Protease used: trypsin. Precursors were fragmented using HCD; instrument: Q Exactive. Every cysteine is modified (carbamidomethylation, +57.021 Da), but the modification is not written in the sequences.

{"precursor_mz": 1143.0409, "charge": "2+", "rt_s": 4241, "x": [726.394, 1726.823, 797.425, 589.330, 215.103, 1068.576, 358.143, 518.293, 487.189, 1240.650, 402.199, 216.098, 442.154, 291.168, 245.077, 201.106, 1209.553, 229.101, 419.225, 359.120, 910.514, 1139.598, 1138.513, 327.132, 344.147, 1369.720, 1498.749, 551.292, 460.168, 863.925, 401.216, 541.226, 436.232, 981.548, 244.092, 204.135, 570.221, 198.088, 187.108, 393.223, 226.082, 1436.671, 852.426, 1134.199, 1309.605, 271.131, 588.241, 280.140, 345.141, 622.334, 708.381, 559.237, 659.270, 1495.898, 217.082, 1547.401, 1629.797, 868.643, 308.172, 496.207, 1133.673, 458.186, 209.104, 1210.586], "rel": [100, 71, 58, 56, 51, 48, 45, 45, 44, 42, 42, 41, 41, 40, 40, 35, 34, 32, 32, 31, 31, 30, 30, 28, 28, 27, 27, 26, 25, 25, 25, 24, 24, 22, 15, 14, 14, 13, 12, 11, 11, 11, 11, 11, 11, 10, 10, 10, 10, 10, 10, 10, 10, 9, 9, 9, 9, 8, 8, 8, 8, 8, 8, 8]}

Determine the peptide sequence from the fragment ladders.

The neutral mass of the precursor (m/z 1143.0409, 2+) is 2284.067 Da.

y series, read from the C-terminus, beginning at water plus a proton (19.018):
y2 204.135: +185.117 = tentatively G + K, order unknown
y3 291.168: +87.033 = S
y4 419.225: +128.057 = Q
y5 518.293: +99.068 = V
y6 589.330: +71.037 = A
y7 726.394: +137.064 = H
y8 797.425: +71.031 = A
y9 910.514: +113.089 = L/I
y10 981.548: +71.034 = A
y11 1068.576: +87.028 = S
y12 1139.598: +71.022 = A
y13 1240.650: +101.052 = T
y15 1498.749: +258.099 = a gap consistent with E + E
y16 1629.797: +131.048 = M
Step from the final y ion to the whole peptide (MH+): 655.28 = a stretch of undetermined residues

Stepping through the b ions from the N-terminus, beginning from a proton (1.007):
b2 215.103: +214.096 = tentatively D + V, order unknown
b3 344.147: +129.044 = E
b4 458.186: +114.039 = N
b5 559.237: +101.051 = T

From b 559.237, y 1629.797 and the neutral mass: 97.05 = P

Together the steps give [214.096 Da]ENTPM[258.099 Da]TASALAHAVQS[185.117 Da], with each open stretch written as its mass. Leu and Ile weigh the same, so both are written L.

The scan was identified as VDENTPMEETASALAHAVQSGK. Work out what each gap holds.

VD weighs 214.095, for the gap of 214.096.
EE weighs 258.085, for the gap of 258.099.
GK weighs 185.116, for the gap of 185.117.
The peptide's calculated mass is 2284.064 Da.

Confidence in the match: high, 99%
Annotated peaks:
mz,ion
187.11,a2
198.09,internal NT-H2O
201.11,internal PM-CO
204.14,y2
209.10,internal AH
215.10,b2
216.10,internal NT
217.08,internal DE-CO
226.08,internal EN-H2O
229.10,internal PM
244.09,internal EN
245.08,internal DE
280.14,internal AHA
291.17,y3
308.17,internal HAV
327.13,internal ENT-H2O
344.15,b3
345.14,internal ENT
358.14,internal PME
359.12,internal DEN
393.22,internal ALAH
401.22,y4-H2O
402.20,y4-NH3
419.23,y4
436.23,internal HAVQ
458.19,b4
460.17,internal DENT
487.19,internal PMEE
518.29,y5
541.23,b5-H2O
559.24,b5
589.33,y6
659.27,internal PMEETA
708.38,y7-H2O
726.39,y7
797.43,y8
863.93,y17++
910.51,y9
981.55,y10
1068.58,y11
1139.60,y12
1240.65,y13
1369.72,y14
1498.75,y15
1629.80,y16
1726.82,y17